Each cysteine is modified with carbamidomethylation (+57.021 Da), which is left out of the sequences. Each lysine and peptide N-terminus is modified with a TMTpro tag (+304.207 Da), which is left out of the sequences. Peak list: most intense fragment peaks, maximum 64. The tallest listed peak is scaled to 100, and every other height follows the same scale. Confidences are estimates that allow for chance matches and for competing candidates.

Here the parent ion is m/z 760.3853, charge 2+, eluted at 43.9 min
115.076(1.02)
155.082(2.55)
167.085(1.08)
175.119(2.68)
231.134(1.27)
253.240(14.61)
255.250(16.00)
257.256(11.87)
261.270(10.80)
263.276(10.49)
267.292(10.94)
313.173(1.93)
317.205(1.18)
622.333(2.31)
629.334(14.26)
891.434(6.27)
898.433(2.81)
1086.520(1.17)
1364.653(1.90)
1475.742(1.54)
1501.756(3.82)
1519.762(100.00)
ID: ESTPGDGPSVNR
Probability correct: 90%
Modifications: only the fixed ones; Chemical formula: C56[13C]7H103N17[15N]2O24; Calculated mass: 1518.7599 Da; Mass error: -2.5 ppm; Matched intensity: 59%
Assigned peaks: 175.119: y1 +R; 629.334: y6; 898.433: y9 +PGD; 1086.520: y11 +ST; 622.333: b3 +EST; 891.434: b6 +PGD; 1519.762: p

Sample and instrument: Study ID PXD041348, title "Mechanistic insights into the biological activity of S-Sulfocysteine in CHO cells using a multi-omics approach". Taxon: Cricetulus griseus. Experimental condition: run type: fraction series; strain: CHO-K1 GS; material: cells; extract: tryptic peptides, high pH reversed-phase fraction; fraction: fraction 1. The digest was prepared with trypsin. The instrument used was timsTOF Pro.